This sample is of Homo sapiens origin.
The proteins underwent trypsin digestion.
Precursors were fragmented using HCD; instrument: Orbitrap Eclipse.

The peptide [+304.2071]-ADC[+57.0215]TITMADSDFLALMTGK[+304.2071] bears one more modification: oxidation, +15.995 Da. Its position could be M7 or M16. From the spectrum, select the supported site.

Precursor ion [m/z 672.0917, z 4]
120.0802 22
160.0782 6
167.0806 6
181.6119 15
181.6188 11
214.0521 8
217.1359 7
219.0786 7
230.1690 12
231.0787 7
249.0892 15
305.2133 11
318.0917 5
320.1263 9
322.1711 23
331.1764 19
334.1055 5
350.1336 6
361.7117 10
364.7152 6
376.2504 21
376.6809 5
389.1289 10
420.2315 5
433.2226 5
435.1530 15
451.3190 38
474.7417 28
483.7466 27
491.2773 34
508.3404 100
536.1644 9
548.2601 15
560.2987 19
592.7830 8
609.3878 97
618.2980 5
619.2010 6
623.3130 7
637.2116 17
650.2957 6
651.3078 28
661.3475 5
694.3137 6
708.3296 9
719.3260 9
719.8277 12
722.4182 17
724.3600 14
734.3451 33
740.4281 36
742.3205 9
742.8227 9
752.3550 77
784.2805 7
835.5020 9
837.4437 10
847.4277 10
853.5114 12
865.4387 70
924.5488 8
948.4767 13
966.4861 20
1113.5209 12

Modified at M7: [+304.2071]-ADC[+57.0215]TITM[+15.9949]ADSDFLALMTGK[+304.2071]. Take y4 at 740.4281, y5 at 853.5114 and b7 at 1113.5209: this evidence fits M7 and not M16.

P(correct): 99%
Fragment ions: {"imm F": 120.0802, "M[+15.9949]A internal": 219.0786, "TM[+15.9949]-H2O internal": 231.0787, "TM[+15.9949] internal": 249.0892, "tag ion": 305.2133, "DSD internal": 318.0917, "TM[+15.9949]A internal": 320.1263, "M[+15.9949]AD internal": 334.1055, "SDF internal": 350.1336, "y4-H2O²⁺": 361.7117, "b1": 376.2504, "ADSD internal": 389.1289, "TM[+15.9949]AD internal": 435.1530, "y1": 451.3190, "b2": 491.2773, "y2": 508.3404, "y3": 609.3878, "a3": 623.3130, "b3": 651.3078, "y4-H2O": 722.4182, "a4": 724.3600, "b4-H2O": 734.3451, "y4": 740.4281, "b4": 752.3550, "y5-H2O": 835.5020, "a5": 837.4437, "b5-H2O": 847.4277, "y5": 853.5114, "b5": 865.4387, "y6": 924.5488, "b6-H2O": 948.4767, "b6": 966.4861, "b7": 1113.5209}